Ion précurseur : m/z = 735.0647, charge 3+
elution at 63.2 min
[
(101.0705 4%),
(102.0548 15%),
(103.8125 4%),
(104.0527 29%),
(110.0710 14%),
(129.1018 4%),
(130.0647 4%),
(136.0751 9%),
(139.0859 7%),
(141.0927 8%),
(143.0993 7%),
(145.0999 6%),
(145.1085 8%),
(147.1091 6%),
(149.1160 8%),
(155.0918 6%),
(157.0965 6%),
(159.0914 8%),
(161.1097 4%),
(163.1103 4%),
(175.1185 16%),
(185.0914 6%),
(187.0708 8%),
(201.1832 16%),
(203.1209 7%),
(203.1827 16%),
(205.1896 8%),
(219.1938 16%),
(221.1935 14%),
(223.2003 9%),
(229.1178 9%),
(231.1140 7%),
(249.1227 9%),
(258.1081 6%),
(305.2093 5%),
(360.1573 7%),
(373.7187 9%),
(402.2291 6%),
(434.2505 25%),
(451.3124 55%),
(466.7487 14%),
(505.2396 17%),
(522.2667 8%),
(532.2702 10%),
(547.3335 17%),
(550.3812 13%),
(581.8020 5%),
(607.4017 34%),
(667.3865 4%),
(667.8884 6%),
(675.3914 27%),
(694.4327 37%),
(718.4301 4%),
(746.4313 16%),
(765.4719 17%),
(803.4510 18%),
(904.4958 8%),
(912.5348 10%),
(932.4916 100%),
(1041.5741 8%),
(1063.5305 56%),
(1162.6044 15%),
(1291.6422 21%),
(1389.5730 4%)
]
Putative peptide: (+304.21)-EIQAGEMVEFASGVK(+304.21)
Estimated confidence: very high, 99%
Intensity explained: 67% | Bonds covered: 14 of 14 | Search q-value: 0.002 | Neutral mass: 2202.172 Da | Specificity: one end was not made by the enzyme
Annotation:
451.3124  y1
550.3812  y2
607.4017  y3
694.4327  y4
765.4719  y5
912.5348  y6
1041.5741  y7
434.2505  b1
547.3335  b2
675.3914  b3
746.4313  b4
803.4510  b5
932.4916  b6
1063.5305  b7
1162.6044  b8
1291.6422  b9
718.4301  a4
904.4958  a6
129.1018  internal-GV-CO
157.0965  internal-GV
187.0708  internal-GE
203.1209  internal-MV-CO
229.1178  internal-VE
231.1140  internal-MV
258.1081  internal-AGE
360.1573  internal-EMV
101.0705  imm. Q
102.0548  imm. E
104.0527  imm. M
305.2093  whole tag

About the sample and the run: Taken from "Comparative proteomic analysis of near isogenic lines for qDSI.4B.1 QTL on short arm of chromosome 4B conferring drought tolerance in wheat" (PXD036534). Sample source (organism): Triticum aestivum. Sample details: strain: near-isogenic line pair qDSI.4B.1-8; material: flag leaf; time: 7 days after anthesis; fraction: 8. Digestion: trypsin. The peptides were measured on Q Exactive HF.